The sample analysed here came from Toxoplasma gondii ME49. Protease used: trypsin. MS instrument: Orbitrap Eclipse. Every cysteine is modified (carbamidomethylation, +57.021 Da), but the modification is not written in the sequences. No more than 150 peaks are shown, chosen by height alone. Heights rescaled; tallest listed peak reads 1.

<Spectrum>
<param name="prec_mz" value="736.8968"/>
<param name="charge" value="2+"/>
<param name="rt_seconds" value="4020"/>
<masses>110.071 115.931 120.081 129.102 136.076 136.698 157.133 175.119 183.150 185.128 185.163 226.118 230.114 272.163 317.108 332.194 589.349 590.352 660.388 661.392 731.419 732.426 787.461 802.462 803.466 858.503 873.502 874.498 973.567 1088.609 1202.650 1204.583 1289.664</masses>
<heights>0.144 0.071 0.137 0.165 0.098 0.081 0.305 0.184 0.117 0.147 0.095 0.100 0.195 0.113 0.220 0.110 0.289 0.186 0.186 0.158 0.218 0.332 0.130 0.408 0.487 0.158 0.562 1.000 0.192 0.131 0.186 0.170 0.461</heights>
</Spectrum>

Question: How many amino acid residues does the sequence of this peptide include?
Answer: Its length is 16 residues.

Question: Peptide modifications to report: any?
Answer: Negative.

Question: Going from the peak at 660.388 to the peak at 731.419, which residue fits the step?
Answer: Gap: 71.031 | Match: alanine (A) | Residue mass: 71.037

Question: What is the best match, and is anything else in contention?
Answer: AISGGDVAAAAPFVAR (prob. 0.99)

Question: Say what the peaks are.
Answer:
immonium F: 120.081
a2: 157.133
y1: 175.119
b2: 185.128
b3: 272.163
internal-SGGD: 317.108
y5: 589.349
y5 iso1: 590.352
y6: 660.388
y6 iso1: 661.392
y7: 731.419
y8: 802.462
y9: 873.502